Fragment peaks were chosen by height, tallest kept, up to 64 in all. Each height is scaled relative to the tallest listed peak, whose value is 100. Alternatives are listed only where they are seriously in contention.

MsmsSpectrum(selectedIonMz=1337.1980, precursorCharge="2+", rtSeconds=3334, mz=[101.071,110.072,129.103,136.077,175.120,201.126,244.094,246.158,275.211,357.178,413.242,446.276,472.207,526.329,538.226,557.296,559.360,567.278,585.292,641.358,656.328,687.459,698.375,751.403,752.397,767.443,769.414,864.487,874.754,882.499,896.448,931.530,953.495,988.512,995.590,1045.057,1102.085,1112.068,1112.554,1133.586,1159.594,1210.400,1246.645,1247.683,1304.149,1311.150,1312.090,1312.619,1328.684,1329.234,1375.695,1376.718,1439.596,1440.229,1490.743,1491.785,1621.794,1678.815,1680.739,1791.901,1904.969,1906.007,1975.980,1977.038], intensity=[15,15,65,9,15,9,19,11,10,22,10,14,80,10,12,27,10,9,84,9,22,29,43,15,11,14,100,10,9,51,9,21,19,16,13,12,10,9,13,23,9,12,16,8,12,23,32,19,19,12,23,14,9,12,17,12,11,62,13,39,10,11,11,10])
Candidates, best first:
1) DLQDIIAILGMDELSDEDKLTVAR, 0.99
Intensity explained: 63%
Bonds covered: 16 of 23
Protein match: ATP synthase subunit beta (atpD, Q72E04)
Protein's organism: Nitratidesulfovibrio vulgaris
Order not fixed by the main ion series: D1-Q3, D12-L14, S15-D16, E17-D18, T21-V22
Fragment annotation: Q immonium = 101.071; y1 = 175.120; a2 = 201.126; QD internal = 244.094; y2 = 246.158; b3 = 357.178; DIIA internal = 413.242; y4 = 446.276; b4 = 472.207; a5 = 557.296; y5 = 559.360; b5-18 = 567.278; b5 = 585.292; y6 = 687.459; b6 = 698.375; b7-18 = 751.403; b7-17 = 752.397; b7 = 769.414; b8-18 = 864.487; b8 = 882.499; y16^2 = 896.448; y8 = 931.530; y18^2 = 988.512; b9 = 995.590; y19^2 = 1045.057; y10 = 1133.586; prec-17^2 = 1328.684; y13 = 1490.743; y14 = 1621.794; y15 = 1678.815; y16 = 1791.901; y17 = 1904.969

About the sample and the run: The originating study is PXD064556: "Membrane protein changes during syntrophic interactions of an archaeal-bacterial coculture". Species listed for the study: Nitratidesulfovibrio vulgaris str. Hildenborough and Methanococcus maripaludis S2. For digestion, trypsin was used. For these measurements the instrument was Orbitrap Exploris 480 and fragmentation was done by HCD.